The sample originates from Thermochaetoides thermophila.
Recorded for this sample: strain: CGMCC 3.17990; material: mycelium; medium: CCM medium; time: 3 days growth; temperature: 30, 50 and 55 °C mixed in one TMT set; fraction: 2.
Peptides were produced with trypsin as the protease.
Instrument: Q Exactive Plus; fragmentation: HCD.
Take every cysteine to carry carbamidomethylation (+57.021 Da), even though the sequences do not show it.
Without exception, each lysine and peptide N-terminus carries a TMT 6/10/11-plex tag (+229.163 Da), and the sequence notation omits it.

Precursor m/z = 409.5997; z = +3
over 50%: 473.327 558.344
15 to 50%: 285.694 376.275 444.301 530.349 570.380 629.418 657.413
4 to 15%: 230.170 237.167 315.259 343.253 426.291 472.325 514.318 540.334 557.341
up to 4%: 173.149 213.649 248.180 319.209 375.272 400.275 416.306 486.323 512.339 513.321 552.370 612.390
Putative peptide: LTNVPPK, almost certain
Mods: only the fixed ones | Formula: C51[13C]8H101N11[15N]2O14 | Error: -2.2 ppm | Source protein: Elongation factor 1-gamma-like protein (CTHT_0067860, G0SGX0) | Neutral mass: 1225.777 Da | Order taken from the database: none
Fragment assignments:
y1 376.275
y2 473.327
y2^2 237.167
y3 570.380
y3^2 285.694
b1 343.253
b2 444.301
b3 558.344
b4 657.413
y3-H2O 552.370
b2-H2O 426.291
b3-H2O 540.334
a1 315.259
a2 416.306
a3 530.349
a4 629.418
tag ion 230.170